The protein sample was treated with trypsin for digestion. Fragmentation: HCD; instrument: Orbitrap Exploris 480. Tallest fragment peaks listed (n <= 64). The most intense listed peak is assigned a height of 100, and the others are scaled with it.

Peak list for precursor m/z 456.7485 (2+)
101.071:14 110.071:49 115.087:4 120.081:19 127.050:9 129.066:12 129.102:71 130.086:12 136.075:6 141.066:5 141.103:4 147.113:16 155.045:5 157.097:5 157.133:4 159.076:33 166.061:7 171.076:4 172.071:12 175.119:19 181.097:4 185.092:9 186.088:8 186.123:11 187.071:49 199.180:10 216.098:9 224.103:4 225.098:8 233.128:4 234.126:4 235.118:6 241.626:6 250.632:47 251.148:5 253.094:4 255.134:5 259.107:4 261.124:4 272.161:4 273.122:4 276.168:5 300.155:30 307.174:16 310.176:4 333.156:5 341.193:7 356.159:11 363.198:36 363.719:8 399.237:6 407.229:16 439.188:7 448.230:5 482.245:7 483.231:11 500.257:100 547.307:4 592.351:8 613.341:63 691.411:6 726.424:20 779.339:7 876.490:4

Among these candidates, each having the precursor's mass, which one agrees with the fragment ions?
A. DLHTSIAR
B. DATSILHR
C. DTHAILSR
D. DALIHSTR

D; DALIHSTR. Count of matched b and y ions: 2 for A, 5 for B, 2 for C and 12 for D.

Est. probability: 99%
Peak identities:
- imm H, 110.071
- a2, 159.076
- y1, 175.119
- b2, 187.071
- int HS, 225.098
- y4-H2O²⁺, 241.626
- y4²⁺, 250.632
- int IH, 251.148
- a3, 272.161
- y2, 276.168
- b3, 300.155
- y5²⁺, 307.174
- y3, 363.198
- y6²⁺, 363.719
- y7²⁺, 399.237
- prec-NH3²⁺, 448.230
- y4-H2O, 482.245
- y4-NH3, 483.231
- y4, 500.257
- y5, 613.341
- y6, 726.424